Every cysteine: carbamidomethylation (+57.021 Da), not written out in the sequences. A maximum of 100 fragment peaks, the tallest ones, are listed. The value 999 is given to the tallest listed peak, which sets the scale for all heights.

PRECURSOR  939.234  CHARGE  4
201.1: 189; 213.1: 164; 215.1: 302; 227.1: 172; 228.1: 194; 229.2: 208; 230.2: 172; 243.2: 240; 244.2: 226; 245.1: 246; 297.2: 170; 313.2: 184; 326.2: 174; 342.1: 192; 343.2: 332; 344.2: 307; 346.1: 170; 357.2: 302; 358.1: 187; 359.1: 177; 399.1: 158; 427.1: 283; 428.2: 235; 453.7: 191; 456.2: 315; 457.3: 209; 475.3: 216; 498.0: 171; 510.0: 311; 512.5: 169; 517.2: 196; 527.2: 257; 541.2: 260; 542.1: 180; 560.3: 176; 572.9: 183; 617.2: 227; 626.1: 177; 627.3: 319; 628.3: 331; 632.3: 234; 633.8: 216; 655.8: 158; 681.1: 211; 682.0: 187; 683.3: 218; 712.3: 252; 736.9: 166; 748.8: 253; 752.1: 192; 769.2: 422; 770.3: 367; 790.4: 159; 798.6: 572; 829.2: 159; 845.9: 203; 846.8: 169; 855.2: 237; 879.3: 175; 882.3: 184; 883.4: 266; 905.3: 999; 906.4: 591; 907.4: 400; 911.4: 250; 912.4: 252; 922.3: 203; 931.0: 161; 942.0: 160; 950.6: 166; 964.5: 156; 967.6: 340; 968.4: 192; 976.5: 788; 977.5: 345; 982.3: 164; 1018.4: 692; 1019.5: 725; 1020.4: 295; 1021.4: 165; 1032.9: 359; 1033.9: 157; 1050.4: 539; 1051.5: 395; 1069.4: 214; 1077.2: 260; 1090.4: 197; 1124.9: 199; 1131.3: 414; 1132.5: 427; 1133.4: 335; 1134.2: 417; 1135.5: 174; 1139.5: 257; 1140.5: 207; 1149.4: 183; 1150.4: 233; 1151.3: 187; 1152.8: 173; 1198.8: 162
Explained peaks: y4+ 517.2; b5+ 627.3; y5+ 632.3; y6+ 769.2; y21+++ 798.6; b14++ 845.9; y7+ 882.3; b7+ 905.3; b7+ iso1 906.4; y16++ 911.4; y17++ 976.5; b8+ 1018.4; y18++ 1032.9; y10+ 1139.5; y10+ iso1 1140.5
Plausible peptides:
1. LRIEDYDLLNDENSIENIVDQIASVIHDNQKK - 0.99
Mods: none; Molecular formula: C161H261N45O58; Monoisotopic mass: 3752.8857 Da; Matched intensity: 24%; Protein: Deoxyadenosine/deoxycytidine kinase (dck, P37529); Residues: 186-217; Neutral mass: 3752.907 Da; Order taken from the database: L1-D5, Y6-D7, L9-D11, E12-S14, N17-I22, A23-V25, N29-K32

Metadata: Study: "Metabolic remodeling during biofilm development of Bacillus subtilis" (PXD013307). Material from Bacillus subtilis subsp. subtilis NCIB 3610 = ATCC 6051 = DSM 10 was analysed. Peptides were produced with trypsin as the protease. Fragmented using HCD. Expect fragment mass errors of up to 0.5 m/z.